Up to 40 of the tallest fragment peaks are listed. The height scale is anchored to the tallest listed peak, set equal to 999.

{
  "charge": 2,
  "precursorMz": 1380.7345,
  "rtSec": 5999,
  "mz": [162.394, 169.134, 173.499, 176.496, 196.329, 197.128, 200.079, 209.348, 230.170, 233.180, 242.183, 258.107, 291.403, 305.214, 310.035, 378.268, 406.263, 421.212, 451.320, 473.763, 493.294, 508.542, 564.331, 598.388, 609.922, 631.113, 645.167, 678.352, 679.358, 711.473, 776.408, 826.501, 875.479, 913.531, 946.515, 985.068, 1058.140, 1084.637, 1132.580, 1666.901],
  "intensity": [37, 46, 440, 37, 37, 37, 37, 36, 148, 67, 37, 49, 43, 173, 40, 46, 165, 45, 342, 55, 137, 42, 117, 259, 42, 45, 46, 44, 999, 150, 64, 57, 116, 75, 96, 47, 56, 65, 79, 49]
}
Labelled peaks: 451.320 y1 +K(+304.21), 598.388 y2 +F, 711.473 y3 +I, 826.501 y4 +D, 913.531 y5 +S, 406.263 b1 +(+304.21)-T, 493.294 b2 +S, 564.331 b3 +A, 679.358 b4 +D, 776.408 b5 +P, 875.479 b6 +V, 946.515 b7 +A, 1132.580 b9 +AD, 378.268 a1, 169.134 PV-CO internal, 197.128 PV internal, 258.107 AAD internal, 305.214 whole tag
Call: (+304.21)-TSADPVAADLEMATGLSDIFK(+304.21)
Reliability: 99%
Other candidates: none found
Formula: C109[13C]14H200N24[15N]4O40S; Error: -0.1 ppm; Intensity explained: 67%; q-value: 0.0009; Protein's organism: Rattus norvegicus; Order taken from the database: A8-D9, L10-L16

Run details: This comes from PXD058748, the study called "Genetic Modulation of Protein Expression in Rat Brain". Sample source (organism): Rattus norvegicus. Experimental condition: material: whole brain. The sample was digested using trypsin. Measured on Orbitrap Fusion (HCD).